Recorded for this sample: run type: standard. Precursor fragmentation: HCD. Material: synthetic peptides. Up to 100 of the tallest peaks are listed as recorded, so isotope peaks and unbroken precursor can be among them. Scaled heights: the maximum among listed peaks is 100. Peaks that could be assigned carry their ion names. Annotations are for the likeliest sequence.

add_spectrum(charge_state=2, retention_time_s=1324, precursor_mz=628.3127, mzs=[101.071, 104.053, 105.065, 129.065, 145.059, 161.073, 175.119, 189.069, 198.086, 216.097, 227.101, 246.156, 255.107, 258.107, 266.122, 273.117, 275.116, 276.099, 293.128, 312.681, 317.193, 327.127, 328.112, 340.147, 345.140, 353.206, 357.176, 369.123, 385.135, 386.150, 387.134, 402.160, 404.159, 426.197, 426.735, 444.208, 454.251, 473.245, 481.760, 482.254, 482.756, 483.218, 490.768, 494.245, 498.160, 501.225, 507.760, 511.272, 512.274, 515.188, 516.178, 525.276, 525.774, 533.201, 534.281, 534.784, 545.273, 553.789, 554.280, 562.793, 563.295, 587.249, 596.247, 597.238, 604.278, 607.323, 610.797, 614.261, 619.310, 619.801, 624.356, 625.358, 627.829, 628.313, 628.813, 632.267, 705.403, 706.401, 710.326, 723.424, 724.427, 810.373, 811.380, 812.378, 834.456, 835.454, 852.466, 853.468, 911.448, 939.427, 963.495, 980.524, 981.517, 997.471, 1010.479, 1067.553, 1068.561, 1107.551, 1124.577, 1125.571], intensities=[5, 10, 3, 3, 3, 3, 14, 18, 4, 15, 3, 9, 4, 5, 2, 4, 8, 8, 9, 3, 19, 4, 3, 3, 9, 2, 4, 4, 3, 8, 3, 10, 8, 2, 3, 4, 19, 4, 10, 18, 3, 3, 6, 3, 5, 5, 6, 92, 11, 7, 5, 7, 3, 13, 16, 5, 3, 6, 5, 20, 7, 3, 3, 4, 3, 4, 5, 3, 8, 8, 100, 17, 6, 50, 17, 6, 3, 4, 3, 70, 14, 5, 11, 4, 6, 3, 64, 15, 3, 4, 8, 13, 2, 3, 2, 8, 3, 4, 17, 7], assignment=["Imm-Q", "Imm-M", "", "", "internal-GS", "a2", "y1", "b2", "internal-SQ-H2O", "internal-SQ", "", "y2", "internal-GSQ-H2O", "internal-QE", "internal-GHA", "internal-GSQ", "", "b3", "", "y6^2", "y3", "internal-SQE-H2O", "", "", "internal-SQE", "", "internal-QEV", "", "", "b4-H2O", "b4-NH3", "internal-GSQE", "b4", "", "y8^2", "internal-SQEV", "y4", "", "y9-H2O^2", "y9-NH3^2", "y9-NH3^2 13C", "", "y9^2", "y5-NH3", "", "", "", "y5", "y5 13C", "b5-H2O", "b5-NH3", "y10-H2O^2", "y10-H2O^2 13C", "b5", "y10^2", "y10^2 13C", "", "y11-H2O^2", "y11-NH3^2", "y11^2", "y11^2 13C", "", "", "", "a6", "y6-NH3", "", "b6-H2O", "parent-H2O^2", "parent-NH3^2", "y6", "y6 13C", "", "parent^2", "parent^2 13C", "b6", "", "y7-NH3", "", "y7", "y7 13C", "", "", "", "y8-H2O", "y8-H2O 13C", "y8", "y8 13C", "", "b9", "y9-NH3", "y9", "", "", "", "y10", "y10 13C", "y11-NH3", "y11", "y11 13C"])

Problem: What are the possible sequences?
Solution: MGSQEVLGHAAR, 99%

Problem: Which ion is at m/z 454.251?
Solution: mz=454.251; ion=y4; description=the last 4 residues (HAAR), charge 1+